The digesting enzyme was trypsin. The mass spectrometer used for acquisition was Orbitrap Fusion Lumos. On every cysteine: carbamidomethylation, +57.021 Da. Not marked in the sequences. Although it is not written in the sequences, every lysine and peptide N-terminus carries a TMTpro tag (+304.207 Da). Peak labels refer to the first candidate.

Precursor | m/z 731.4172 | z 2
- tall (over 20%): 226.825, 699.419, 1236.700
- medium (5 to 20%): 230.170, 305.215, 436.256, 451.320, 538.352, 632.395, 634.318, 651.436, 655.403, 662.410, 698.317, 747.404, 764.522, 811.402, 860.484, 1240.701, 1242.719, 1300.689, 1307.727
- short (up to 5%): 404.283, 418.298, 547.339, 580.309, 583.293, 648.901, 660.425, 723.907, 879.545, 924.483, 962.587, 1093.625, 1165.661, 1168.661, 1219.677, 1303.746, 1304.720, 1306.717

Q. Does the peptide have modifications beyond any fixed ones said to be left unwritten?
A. Yes; oxidation on M2.

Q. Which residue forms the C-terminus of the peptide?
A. Residue: lysine (K).

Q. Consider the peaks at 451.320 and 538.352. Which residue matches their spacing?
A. The step is 87.032; serine (S) has residue mass 87.032 and matches it.

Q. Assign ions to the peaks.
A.
y1 451.320
y2 538.352
y3 651.436
y4 764.522
y5 879.545
b1 436.256
b2 583.293
b3 698.317
b4 811.402
b5 924.483
y6-CH4SO 962.587
b3-CH4SO 634.318
b4-CH4SO 747.404
b5-CH4SO 860.484
precursor-CH4SO++ 699.419
intact tag 305.215

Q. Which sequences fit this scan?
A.
* MM[+15.9949]DLISK: fairly confident